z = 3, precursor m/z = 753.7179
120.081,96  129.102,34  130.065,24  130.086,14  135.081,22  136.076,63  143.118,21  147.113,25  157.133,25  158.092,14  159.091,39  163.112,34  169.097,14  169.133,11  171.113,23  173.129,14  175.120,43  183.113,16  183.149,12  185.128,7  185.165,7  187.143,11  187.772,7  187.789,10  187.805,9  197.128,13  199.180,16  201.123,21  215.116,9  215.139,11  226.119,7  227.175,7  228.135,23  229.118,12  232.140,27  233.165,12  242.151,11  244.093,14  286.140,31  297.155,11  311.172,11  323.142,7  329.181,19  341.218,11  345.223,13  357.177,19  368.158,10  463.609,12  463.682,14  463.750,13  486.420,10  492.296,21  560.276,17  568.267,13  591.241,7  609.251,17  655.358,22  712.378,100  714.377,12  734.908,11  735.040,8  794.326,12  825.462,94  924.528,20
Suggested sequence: LGDAVEQGVINNTVLGYFIGR with an aluminium ion in place of three protons (+23.958 Da); the site is not settled
Confidence: 0.90
Protein: Glycine--tRNA ligase (GARS1, P41250)
Organism: Homo sapiens
Neutral mass: 2258.132 Da
Marked peaks:
120.081 immonium F
136.076 immonium Y
143.118 a2
158.092 y1-NH3
171.113 b2
173.129 internal TV-CO
175.120 y1
183.113 internal TV-H2O
201.123 internal TV
215.116 y2-NH3
228.135 internal IN
232.140 y2
244.093 internal GDA
286.140 b3
329.181 a4
345.223 y3
357.177 b4
368.158 internal GYF
492.296 y4
591.241 b6-H2O
609.251 b6
655.358 y5
712.378 y6
794.326 b8
825.462 y7
924.528 y8

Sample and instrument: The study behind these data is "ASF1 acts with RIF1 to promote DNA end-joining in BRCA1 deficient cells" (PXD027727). Organism of origin: Homo sapiens. Sample details: strain: HEK293T; material: cells; genotype: overexpression of SFB-tagged ASF1B; treatment: bait: SFB-ASF1B; extract: tandem affinity purification. The digesting enzyme was trypsin. Instrument used: Q Exactive HF. Fragmentation used: HCD.